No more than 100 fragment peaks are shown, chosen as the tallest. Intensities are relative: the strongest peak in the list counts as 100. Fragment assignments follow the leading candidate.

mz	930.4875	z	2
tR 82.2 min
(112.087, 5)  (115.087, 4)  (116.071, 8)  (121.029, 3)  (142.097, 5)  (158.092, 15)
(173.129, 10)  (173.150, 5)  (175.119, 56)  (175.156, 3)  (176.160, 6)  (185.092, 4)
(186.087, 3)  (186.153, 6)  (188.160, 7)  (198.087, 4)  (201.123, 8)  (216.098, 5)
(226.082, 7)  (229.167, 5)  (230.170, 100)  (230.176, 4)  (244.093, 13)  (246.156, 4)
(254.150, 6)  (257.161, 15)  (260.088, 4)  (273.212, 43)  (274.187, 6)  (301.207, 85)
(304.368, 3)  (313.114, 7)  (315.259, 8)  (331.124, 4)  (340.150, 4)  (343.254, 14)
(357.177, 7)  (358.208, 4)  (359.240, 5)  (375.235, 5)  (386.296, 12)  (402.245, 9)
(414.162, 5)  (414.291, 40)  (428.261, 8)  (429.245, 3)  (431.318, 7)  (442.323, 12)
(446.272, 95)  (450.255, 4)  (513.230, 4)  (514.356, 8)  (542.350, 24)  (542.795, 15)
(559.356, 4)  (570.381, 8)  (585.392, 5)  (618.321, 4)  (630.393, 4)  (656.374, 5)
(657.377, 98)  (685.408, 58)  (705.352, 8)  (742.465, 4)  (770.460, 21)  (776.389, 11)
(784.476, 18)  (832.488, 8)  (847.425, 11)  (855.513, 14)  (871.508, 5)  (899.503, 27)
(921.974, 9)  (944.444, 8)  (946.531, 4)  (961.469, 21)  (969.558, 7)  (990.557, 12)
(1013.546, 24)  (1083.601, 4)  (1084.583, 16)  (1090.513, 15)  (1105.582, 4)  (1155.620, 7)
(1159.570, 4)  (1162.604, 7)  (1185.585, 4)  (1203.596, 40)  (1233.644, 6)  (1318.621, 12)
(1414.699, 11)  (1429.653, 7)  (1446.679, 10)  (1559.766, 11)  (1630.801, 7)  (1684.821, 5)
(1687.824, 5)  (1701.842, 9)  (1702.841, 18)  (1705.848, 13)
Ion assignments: 175.119 is y1; 274.187 is y2; 375.235 is y3; 446.272 is y4; 618.321 is y6; 705.352 is y7; 776.389 is y8; 847.425 is y9; 961.469 is y10; 1090.513 is y11; 1203.596 is y12; 1318.621 is y13; 1446.679 is y14; 1559.766 is y15; 301.207 is b1; 414.291 is b2; 542.350 is b3; 657.377 is b4; 770.460 is b5; 899.503 is b6; 1013.546 is b7; 1084.583 is b8; 1155.620 is b9; 1414.699 is b12; 158.092 is y1-NH3; 257.161 is y2-NH3; 358.208 is y3-NH3; 428.261 is y4-H2O; 429.245 is y4-NH3; 944.444 is y10-NH3; 1185.585 is y12-H2O; 1429.653 is y14-NH3; 273.212 is a1; 386.296 is a2; 514.356 is a3; 742.465 is a5; 871.508 is a6; 921.974 is precursor-NH3++; 173.129 is TV-CO internal; 186.087 is NA internal; 198.087 is ASG-H2O internal; 201.123 is TV internal; 216.098 is ASG internal; 244.093 is QD internal; 260.088 is SGD internal; 331.124 is ASGD internal; 357.177 is LQD internal; 112.087 is imm. R-NH3; 230.170 is cleaved tag
Candidate: [+229.1629]-ALQDLENAASGDATVR
Match probability: 0.99
Chemical formula: C74[13C]4H131N22[15N]O29
Theoretical neutral mass: 1858.9588 Da
Backbone bonds with an ion: 14 of 15
Organism: Homo sapiens
Order not fixed by the main ion series: G11-D12

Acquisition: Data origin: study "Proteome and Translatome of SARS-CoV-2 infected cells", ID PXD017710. organism=Homo sapiens. Conditions of this sample: run type: fraction series; material: cells; fraction: 2. Protein cleavage by trypsin. Instrument and fragmentation method: Q Exactive HF, HCD.